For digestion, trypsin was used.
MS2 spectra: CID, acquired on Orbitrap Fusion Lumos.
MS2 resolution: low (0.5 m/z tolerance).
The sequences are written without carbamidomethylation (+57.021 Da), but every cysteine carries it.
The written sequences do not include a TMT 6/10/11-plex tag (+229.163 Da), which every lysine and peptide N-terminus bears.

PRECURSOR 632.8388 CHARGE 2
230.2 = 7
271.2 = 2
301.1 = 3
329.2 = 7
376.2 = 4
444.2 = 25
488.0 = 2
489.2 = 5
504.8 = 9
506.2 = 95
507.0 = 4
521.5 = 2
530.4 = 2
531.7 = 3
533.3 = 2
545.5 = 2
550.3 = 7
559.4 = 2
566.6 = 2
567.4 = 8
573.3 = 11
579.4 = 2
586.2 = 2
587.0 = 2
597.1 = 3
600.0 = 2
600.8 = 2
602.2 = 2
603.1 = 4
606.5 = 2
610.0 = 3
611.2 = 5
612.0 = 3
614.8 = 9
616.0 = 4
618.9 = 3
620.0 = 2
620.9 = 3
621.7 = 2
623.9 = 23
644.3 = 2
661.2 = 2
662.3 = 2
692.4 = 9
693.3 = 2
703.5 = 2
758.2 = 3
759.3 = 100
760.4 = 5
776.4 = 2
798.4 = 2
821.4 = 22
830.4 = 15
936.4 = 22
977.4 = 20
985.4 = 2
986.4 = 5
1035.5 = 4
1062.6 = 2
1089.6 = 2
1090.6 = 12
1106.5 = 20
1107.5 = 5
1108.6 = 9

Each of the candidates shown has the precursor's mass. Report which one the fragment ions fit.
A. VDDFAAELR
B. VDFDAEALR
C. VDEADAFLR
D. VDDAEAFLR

VDEADAFLR, listed as C.

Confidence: 99%
Fragment matches: 506.2: y(4), 692.4: y(6) +AD, 821.4: y(7) +E, 936.4: y(8) +D, 329.2: b(1) +V, 444.2: b(2) +D, 573.3: b(3) +E, 644.3: b(4) +A, 759.3: b(5) +D, 830.4: b(6) +A, 977.4: b(7) +F, 1090.6: b(8) +L, 271.2: y(2)-17, 301.1: a(1), 1062.6: a(8), 623.9: p-18^2, 693.3: y(6) iso1, 760.4: b(5) iso1